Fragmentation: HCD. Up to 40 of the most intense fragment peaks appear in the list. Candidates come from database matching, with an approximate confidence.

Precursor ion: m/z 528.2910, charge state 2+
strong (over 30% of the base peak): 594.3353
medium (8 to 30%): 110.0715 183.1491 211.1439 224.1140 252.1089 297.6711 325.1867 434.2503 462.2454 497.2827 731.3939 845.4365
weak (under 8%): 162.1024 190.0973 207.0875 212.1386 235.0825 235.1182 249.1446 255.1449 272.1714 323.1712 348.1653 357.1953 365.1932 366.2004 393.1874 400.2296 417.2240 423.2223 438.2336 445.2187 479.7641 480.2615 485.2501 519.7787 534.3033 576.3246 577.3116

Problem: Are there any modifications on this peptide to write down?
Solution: Negative.

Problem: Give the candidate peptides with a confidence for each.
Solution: PLNHPPGAPR (prob. 99%)

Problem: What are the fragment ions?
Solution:
110.07 → immonium H
183.15 → a2
211.14 → b2
224.11 → internal-NH-CO
235.12 → internal-HP
249.14 → y5^2+
252.11 → internal-NH
255.14 → y2-NH3
272.17 → y2
297.67 → y6^2+
323.17 → internal-PPGA
325.19 → b3
365.19 → internal-LNH
366.20 → y7^2+
400.23 → y4
423.22 → y8^2+
434.25 → a4
445.22 → b4-NH3
462.25 → b4
479.76 → y9^2+
480.26 → y9^2+ 13C
497.28 → y5
519.78 → precursor-NH3^2+
577.31 → y6-NH3
594.34 → y6
731.39 → y7
845.44 → y8